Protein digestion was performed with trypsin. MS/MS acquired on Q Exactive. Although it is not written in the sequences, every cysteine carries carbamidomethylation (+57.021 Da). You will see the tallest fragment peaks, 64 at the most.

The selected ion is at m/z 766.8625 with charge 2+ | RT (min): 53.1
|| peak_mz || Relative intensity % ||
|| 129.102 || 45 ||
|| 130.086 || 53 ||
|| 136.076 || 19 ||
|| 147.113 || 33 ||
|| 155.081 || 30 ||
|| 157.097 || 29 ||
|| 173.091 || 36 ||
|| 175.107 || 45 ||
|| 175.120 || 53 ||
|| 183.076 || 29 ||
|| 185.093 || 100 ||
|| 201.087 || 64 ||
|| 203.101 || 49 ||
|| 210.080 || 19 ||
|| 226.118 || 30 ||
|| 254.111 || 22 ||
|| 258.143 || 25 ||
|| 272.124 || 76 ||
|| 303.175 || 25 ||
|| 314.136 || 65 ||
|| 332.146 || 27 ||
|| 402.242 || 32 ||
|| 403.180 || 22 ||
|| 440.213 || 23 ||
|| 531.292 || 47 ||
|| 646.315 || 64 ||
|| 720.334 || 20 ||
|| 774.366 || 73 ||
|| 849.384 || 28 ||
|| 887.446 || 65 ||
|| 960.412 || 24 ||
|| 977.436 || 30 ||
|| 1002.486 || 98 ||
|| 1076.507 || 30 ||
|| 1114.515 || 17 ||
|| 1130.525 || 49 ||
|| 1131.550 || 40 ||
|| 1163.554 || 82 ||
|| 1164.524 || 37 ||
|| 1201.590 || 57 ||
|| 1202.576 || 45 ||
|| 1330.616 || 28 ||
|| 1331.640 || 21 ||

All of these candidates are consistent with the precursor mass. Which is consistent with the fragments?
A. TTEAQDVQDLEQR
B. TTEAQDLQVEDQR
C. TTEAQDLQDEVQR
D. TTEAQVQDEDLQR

C, i.e. TTEAQDLQDEVQR. The matched b and y ions number 10 for A, 12 for B, 14 for C and 10 for D.

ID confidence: 99%
Peak identities: 175.120 y1, 303.175 y2, 402.242 y3, 531.292 y4, 646.315 y5, 774.366 y6, 887.446 y7, 1002.486 y8, 1130.525 y9, 1201.590 y10, 1330.616 y11, 203.101 b2, 332.146 b3, 403.180 b4, 185.093 b2-H2O, 314.136 b3-H2O, 175.107 a2, 173.091 internal-EA-CO, 183.076 internal-EA-H2O, 201.087 internal-EA